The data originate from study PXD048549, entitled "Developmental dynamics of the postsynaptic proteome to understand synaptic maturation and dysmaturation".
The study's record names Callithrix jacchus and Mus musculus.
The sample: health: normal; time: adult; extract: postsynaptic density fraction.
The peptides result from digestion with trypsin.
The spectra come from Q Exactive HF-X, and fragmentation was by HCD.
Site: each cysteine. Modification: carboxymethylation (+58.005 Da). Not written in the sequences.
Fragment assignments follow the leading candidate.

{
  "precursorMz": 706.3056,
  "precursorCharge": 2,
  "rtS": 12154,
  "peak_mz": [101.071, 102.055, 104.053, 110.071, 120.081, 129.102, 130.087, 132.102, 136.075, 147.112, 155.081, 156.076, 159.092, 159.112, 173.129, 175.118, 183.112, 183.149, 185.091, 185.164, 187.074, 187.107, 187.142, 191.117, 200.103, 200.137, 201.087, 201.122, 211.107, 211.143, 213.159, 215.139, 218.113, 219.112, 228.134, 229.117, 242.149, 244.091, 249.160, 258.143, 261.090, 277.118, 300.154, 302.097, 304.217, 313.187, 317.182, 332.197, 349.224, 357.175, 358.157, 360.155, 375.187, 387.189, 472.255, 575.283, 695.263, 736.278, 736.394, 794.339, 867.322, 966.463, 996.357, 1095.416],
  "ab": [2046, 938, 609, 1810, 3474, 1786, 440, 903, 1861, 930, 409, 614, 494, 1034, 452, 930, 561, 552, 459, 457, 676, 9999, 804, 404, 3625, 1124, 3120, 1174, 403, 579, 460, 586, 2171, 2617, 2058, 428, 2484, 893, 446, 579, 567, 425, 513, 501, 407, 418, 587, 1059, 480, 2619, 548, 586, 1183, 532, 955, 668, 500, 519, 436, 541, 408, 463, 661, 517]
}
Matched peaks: 101.071 immonium Q | 102.055 immonium E | 104.053 immonium M | 136.075 immonium Y | 187.074 b2 | 200.103 y2-H2O | 201.087 y2-NH3 | 218.113 y2 | 300.154 y3-NH3 | 302.097 b3 | 317.182 y3 | 736.278 b7 | 867.322 b8 | 996.357 b9 | 1095.416 b10
Best hit: ADDPSSYMEVVQA (secure, 99%)
Modifications: none | Theoretical neutral mass: 1410.5973 Da | Error: -0.5 ppm | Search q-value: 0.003 | Measured neutral mass: 1410.597 Da | Cleavage: one end was not made by the enzyme | Residues the ladder does not order: A1-D2, P4-Y7, Q12-A13